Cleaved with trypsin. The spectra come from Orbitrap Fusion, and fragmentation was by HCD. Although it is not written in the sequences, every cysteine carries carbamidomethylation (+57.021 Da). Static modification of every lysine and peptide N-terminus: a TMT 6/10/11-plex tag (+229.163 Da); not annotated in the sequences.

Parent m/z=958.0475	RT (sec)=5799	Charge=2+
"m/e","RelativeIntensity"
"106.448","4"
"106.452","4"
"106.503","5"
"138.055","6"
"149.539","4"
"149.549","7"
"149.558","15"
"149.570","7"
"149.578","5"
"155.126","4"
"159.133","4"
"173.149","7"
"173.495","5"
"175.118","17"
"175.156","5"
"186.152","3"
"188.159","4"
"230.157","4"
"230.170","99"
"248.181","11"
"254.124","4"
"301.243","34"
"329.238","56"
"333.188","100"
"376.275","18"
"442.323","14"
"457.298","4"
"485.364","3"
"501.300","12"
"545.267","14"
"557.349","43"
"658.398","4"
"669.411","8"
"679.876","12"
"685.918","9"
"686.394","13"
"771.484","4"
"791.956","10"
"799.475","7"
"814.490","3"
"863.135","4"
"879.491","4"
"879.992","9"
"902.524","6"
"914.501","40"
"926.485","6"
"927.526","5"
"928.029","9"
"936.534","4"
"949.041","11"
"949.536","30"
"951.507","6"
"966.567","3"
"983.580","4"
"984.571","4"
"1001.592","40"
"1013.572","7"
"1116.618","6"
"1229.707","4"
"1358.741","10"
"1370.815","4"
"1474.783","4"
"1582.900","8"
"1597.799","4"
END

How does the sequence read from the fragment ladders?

Precursor m/z = 958.0475, charge = 2+, neutral mass = 1914.080 Da.

Starting from water plus a proton (19.018), the y series reads from the C-terminus:
y1 175.118: +156.100 = R
y3 333.188: +158.070 = a gap that may be A + S, or G + T (this step gives no order)
y5 545.267: +212.079 = a gap that may be D + P (this step gives no order)
y6 902.524: +357.257 = K(+229.16)
y7 1001.592: +99.068 = V
y8 1116.618: +115.026 = D
y9 1229.707: +113.089 = L/I
y10 1358.741: +129.034 = E
Step from the final y ion to the whole peptide (MH+): 556.35 = a gap of unknown composition

Start at 1.007 (a proton) and follow the b series from the N-terminus:
b1 329.238: +328.231 = V with the terminal +229.16
b2 442.323: +113.085 = L/I
b3 557.349: +115.026 = D
b4 686.394: +129.045 = E
b5 799.475: +113.081 = L/I
b6 914.501: +115.026 = D
b7 1013.572: +99.071 = V
b8 1370.815: +357.243 = K(+229.16)
b10 1582.900: +212.085 = a gap that may be D + P (this step gives no order)
From the last b ion to the whole peptide (MH+, less water): 314.18 = a gap of unknown composition

These singly charged ions give only part of the sequence: VLDELDVK[212.085][158.070]R. L = Leu or Ile.

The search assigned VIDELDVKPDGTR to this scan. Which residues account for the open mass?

212.085: PD, 212.080 by calculation
158.070: GT, 158.069 by calculation
Calculated mass 1914.083 Da; observed 1914.080 Da.

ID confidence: firm, 99%
Peak identities: y_1 = 175.118, whole tag = 230.170, a_1 = 301.243, b_1 = 329.238, y_3 = 333.188, b_2 = 442.323, y_7 2+ = 501.300, y_5 = 545.267, b_3 = 557.349, a_4 = 658.398, int DVKP = 669.411, y_10 2+ = 679.876, b_8 2+ = 685.918, b_4 = 686.394, a_5 = 771.484, b_10 2+ = 791.956, b_5 = 799.475, y_6 = 902.524, b_6 = 914.501, precursor-H2O 2+ = 949.041, precursor-NH3 2+ = 949.536, y_7-H2O = 983.580, y_7-NH3 = 984.571, y_7 = 1001.592, b_7 = 1013.572, y_8 = 1116.618, y_9 = 1229.707, y_10 = 1358.741, b_8 = 1370.815, b_10 = 1582.900